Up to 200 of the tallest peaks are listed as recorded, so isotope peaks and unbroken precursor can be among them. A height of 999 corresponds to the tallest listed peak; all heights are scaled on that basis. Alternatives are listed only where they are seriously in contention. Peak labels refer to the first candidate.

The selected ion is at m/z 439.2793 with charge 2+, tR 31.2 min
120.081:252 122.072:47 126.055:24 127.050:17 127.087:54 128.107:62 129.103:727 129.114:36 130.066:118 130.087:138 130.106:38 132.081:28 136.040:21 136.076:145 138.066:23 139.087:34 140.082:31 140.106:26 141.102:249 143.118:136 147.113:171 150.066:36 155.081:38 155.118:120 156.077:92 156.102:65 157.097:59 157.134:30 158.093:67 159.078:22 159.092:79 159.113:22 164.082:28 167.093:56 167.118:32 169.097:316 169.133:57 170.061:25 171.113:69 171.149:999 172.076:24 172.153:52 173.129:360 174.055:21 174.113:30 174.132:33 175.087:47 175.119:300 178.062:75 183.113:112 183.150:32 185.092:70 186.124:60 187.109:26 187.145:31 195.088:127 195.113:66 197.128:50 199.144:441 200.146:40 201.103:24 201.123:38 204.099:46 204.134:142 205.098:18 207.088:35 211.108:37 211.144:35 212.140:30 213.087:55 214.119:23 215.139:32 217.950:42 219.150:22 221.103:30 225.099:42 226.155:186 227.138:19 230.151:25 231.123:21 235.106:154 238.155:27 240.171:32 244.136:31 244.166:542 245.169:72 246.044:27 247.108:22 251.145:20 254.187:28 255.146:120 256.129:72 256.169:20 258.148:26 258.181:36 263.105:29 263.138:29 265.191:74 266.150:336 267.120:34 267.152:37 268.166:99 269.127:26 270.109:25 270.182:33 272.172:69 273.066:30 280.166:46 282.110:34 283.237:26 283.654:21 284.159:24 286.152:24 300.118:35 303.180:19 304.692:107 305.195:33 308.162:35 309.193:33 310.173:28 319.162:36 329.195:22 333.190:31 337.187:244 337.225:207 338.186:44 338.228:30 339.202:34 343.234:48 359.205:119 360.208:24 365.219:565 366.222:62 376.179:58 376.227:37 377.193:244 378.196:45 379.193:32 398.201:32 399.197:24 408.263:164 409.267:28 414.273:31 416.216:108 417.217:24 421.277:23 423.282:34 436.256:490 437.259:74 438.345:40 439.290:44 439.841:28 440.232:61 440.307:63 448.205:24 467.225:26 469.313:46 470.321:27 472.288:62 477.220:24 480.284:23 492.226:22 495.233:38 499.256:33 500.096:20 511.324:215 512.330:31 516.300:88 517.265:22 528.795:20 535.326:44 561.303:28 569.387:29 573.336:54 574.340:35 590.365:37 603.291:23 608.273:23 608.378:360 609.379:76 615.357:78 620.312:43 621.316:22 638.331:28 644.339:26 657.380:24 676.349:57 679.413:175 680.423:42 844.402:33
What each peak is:
147.113 → y1+ +K
244.166 → y2+ +P
343.234 → y3+ +V
414.273 → y4+ +A
511.324 → y5+ +P
256.169 → y5++
608.378 → y6+ +P
304.692 → y6++
679.413 → y7+ +A
199.144 → b2+ +VV
270.182 → b3+ +A
535.326 → b6+ +PPA
129.103 → y1-H2O+
130.087 → y1-NH3+
226.155 → y2-H2O+
227.138 → y2-NH3+
171.149 → a2+
266.150 → int(APP)
268.166 → int(VAP)
337.187 → int(APPA)
365.219 → int(VAPP)
172.153 → a2+ isotope
200.146 → b2+ isotope
245.169 → y2+ isotope
267.152 → int(APP) isotope
305.195 → y6++ isotope
366.222 → int(VAPP) isotope
512.330 → y5+ isotope
609.379 → y6+ isotope
680.423 → y7+ isotope
Putative peptide: VVAPPAVPK - firm, 99%
Formula: C42H72N10O10; Precursor mass error: +0.9 ppm; Explained intensity: 39%; Bonds covered: 7 of 8; Measured neutral mass: 876.544 Da; Specificity: one end was not made by the enzyme; Order taken from the database: none

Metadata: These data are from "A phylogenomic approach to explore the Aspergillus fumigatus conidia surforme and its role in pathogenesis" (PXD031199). Conditions of this sample: material: conidial surface peptides (trypsin shaving); medium: potato dextrose agar. Protease for the digest: trypsin. Tandem mass spectra were obtained on Q Exactive HF.